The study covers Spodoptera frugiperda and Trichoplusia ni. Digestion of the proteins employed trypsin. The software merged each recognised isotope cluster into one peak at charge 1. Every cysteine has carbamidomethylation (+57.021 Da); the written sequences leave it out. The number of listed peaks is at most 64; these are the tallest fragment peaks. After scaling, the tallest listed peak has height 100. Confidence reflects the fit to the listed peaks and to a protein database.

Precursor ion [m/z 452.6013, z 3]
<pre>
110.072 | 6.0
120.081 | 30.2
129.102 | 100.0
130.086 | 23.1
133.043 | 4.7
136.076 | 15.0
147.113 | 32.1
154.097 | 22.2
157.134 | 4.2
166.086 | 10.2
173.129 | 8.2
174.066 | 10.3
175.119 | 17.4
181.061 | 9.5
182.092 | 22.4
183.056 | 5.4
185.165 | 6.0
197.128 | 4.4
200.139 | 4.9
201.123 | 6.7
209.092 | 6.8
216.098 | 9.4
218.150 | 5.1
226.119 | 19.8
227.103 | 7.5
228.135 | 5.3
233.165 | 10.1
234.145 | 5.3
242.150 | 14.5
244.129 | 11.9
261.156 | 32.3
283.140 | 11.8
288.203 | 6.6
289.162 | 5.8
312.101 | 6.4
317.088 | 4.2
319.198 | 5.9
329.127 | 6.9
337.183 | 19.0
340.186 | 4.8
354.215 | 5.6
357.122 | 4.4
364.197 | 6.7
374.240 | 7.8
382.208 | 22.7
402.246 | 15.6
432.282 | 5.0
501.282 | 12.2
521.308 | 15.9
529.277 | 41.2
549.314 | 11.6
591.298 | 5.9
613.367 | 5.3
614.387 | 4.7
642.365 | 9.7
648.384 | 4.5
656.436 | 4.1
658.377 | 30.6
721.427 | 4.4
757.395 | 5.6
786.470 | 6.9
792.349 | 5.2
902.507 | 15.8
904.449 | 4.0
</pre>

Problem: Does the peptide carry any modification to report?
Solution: No.

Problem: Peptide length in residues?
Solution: Number of residues: 13.

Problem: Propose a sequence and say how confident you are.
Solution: SQGALLKPEITAK
P(correct): 99%

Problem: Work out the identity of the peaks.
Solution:
ion	m/z
y1-H2O	129.102
y1-NH3	130.086
y1	147.113
y2-H2O	200.139
y2-NH3	201.123
b2	216.098
y2	218.150
y3	319.198
y4	432.282
y6	658.377
y7	786.470

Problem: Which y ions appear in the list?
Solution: y1, y2, y3, y4, y6 and y7.

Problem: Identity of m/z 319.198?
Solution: The ion at m/z 319.198 is y3, corresponding to the last 3 residues (TAK), charge 1+.

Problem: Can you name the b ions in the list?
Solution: b2.

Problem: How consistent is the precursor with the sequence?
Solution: Theoretical m/z 452.6013; mass error 0.0 ppm.